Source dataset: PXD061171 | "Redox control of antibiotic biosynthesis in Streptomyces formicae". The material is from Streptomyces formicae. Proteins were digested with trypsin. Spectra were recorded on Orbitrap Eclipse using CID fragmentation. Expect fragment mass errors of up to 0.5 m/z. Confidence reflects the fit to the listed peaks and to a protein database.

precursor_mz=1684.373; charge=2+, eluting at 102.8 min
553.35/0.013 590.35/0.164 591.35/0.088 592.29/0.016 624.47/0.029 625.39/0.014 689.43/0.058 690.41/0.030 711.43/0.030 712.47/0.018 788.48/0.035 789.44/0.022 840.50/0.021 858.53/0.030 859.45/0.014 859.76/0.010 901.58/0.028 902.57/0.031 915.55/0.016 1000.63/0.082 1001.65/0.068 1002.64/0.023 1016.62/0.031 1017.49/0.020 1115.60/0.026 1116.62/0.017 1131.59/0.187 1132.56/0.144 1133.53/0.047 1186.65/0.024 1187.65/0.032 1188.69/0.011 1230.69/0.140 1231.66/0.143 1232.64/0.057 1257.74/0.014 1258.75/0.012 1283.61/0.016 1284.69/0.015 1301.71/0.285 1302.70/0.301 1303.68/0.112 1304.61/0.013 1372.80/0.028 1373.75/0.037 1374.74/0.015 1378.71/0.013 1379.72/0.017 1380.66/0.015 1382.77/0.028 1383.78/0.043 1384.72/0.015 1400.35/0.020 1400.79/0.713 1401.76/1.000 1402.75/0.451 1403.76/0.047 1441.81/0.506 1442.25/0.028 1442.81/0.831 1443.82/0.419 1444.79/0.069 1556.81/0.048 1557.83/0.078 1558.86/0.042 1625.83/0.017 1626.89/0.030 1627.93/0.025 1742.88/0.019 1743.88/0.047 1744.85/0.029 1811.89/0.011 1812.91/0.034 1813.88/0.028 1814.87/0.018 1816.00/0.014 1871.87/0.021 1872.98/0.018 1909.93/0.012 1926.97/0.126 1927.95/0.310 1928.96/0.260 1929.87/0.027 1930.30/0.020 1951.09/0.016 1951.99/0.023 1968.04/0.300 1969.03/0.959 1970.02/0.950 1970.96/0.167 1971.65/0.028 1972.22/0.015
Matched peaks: y6 at 590.35, y7 +V at 689.43, y8 +V at 788.48, y9 +I at 901.58, y10 +V at 1000.63, y11 +D at 1115.60, y12 +A at 1186.65, y13 +A at 1257.74, y15 +PS at 1441.81, y16 +D at 1556.81, y20 at 1968.04, b2 +[TMTpro]-FT at 553.35, b3 +A at 624.47, b4 +S at 711.43, b5 +F at 858.53, b6 +G at 915.55, b7 +T at 1016.62, b8 +D at 1131.59, b9 +V at 1230.69, b10 +A at 1301.71, b11 +V at 1400.79, b14 +PGA at 1625.83, b16 +WD at 1926.97, b5-H2O at 840.50, b11-H2O at 1382.77, b11-NH3 at 1383.78, b3 13C at 625.39, y7 13C at 690.41, b4 13C at 712.47, y8 13C at 789.44, b5 13C at 859.45, b7 13C at 1017.49, y11 13C at 1116.62, b8 13C at 1132.56, y13 13C at 1258.75, b11-NH3 13C at 1384.72
Suggested sequence: [TMTpro]-FTASFGTDVAVPGAWDPSAADVIVVPGGGFR, 0.99
Modifications: a TMTpro tag on the N-terminus; Molecular formula: C149[13C]7H232N36[15N]2O45; Theoretical neutral mass: 3366.7209 Da; Bonds covered: 21 of 30; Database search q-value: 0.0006; Protein match: ThiJ/PfpI family protein (KY5_7926c, A0A291QN69); Residues whose order the peaks leave open: F1-T2, P12-A14, P17-S18, P26-R31